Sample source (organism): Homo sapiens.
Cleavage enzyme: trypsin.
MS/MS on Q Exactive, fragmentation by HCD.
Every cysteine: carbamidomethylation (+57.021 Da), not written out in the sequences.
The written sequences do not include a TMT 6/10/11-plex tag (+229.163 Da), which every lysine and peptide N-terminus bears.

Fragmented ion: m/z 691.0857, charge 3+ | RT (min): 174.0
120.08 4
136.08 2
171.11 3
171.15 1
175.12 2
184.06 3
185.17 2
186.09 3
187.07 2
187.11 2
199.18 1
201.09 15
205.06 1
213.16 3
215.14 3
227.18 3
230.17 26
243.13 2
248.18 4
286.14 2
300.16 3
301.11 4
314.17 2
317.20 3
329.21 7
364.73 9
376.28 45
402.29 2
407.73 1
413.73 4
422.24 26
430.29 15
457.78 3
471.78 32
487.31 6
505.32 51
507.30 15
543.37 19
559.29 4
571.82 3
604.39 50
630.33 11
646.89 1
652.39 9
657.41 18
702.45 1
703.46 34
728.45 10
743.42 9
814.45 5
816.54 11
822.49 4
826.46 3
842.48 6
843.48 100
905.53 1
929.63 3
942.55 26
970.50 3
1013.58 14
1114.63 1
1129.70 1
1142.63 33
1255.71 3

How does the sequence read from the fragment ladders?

The precursor at m/z 691.0857, charge 3+, has a neutral mass of 2070.235 Da.

y ions in order from the C-terminus, measured from water plus a proton (19.018):
y1 376.28: +357.26 = K(+229.16)
y2 505.32: +129.04 = E
y3 604.39: +99.07 = V
y4 703.46: +99.07 = V
y5 816.54: +113.08 = L/I
y6 929.63: +113.09 = L/I
y8 1129.70: +200.07 = a mass that would fit A + E
Intact peptide (MH+) less the final y ion: 941.54 = a gap (residues unknown)

b series (read from the N-terminus; start 1.007, a proton):
b1 317.20: +316.19 = S with the terminal +229.16
b2 430.29: +113.09 = L/I
b3 543.37: +113.08 = L/I
b4 657.41: +114.04 = N
b5 728.45: +71.04 = A
b6 843.48: +115.03 = D
b7 942.55: +99.07 = V
b8 1013.58: +71.03 = A
b9 1142.63: +129.05 = E
b10 1255.71: +113.08 = L/I

The matching peptide is SILNADVAELLVVEK; 2070.234 Da is its calculated mass. The steps do not tell L from I, so the letters chosen there are not shown by the ladders.

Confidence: 0.99
Ions assigned: 171.11 [internal VA] | 185.17 [internal LV-CO] | 186.09 [internal NA] | 187.07 [internal AD] | 199.18 [internal IL-CO] | 201.09 [internal AE] | 213.16 [internal LV] | 215.14 [internal EL-CO] | 227.18 [internal IL] | 230.17 [intact tag] | 243.13 [internal EL] | 286.14 [internal ADV] | 300.16 [internal VAE] | 301.11 [internal NAD] | 314.17 [internal AEL] | 317.20 [b1] | 376.28 [y1] | 402.29 [a2] | 430.29 [b2] | 487.31 [y2-H2O] | 505.32 [y2] | 543.37 [b3] | 604.39 [y3] | 657.41 [b4] | 703.46 [y4] | 728.45 [b5] | 816.54 [y5] | 826.46 [b6-NH3] | 843.48 [b6] | 929.63 [y6] | 942.55 [b7] | 1013.58 [b8] | 1114.63 [a9] | 1129.70 [y8] | 1142.63 [b9] | 1255.71 [b10]